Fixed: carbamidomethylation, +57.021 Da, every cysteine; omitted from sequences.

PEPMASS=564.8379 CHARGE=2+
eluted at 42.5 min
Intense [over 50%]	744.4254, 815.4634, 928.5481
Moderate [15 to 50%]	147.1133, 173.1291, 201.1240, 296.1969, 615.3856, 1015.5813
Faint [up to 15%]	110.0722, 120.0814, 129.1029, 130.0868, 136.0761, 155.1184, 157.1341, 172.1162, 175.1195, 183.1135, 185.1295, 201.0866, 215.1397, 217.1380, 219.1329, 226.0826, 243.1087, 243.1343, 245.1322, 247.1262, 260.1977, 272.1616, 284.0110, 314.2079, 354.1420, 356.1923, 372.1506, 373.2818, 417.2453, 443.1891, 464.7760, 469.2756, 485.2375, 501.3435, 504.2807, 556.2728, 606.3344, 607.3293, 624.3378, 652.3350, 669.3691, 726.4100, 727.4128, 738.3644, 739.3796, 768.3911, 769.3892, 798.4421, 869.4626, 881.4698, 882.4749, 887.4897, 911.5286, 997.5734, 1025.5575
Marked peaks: y1-H2O 129.10, y1-NH3 130.09, y1 147.11, internal-LA-CO 157.13, a2 173.13, b2-H2O 183.11, internal-LA 185.13, internal-AE 201.09, b2 201.12, internal-NQ 243.11, y2 260.20, internal-SLA 272.16, b3-H2O 296.20, b3 314.21, internal-ENQ-H2O 354.14, internal-NQL 356.19, internal-ENQ 372.15, y3 373.28, internal-AENQ 443.19, y8(2+) 464.78, internal-NQLL 469.28, internal-ENQL 485.24, y4 501.34, y5 615.39, y6-H2O 726.41, y6 744.43, y7-NH3 798.44, y7 815.46, y8-NH3 911.53, y8 928.55, y9-H2O 997.57, y9 1015.58
Top hit: LSLAENQLLK (near certain, 99%)
Modified residues: none
Error: +5.5 ppm
Bond coverage: 9 of 9
Order not fixed by the main ion series: none

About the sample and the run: Sample species: Homo sapiens. MS/MS fragmentation: HCD.